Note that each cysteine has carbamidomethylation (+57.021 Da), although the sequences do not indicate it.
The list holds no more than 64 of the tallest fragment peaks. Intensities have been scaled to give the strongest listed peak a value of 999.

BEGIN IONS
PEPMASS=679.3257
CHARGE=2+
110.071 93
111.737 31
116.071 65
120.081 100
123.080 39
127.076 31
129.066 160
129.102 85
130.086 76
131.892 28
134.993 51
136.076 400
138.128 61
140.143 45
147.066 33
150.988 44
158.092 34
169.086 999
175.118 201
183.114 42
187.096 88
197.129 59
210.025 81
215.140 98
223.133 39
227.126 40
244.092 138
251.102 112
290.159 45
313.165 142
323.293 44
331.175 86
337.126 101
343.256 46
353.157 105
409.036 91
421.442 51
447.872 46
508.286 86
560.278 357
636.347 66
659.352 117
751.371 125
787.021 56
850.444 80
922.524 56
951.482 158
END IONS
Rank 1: GADYTVDQVSFR
ID confidence: 0.99
Mods: none
Error: +4.3 ppm
Intensity explained: 30%
Species: Synechococcus elongatus
Measured neutral mass: 1356.637 Da
Marked peaks: {"y1": 175.118, "y4": 508.286, "y5": 636.347, "y6": 751.371, "y7": 850.444, "y8": 951.482, "b2": 129.066, "b3": 244.092, "y1-NH3": 158.092, "imm. F": 120.081, "imm. Y": 136.076}

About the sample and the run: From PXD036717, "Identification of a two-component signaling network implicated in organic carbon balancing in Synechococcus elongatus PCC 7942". The biological source of the sample is Synechococcus elongatus PCC 7942 = FACHB-805. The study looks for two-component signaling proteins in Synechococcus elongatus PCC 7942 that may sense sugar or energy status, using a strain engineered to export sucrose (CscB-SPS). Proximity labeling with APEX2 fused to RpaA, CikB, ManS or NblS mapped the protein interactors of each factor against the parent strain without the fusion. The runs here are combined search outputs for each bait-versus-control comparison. Conditions of this sample: strain: PCC 7942; material: cells; genotype: sucrose export strain (CscB-SPS); extract: streptavidin-enriched biotinylated proteins; comparison: RpaA-APEX2 bait versus parent strain without fusion. Protease: trypsin. Instrument | Q Exactive. Fragment m/z values are singly charged equivalents where a charge could be assigned, and as recorded otherwise.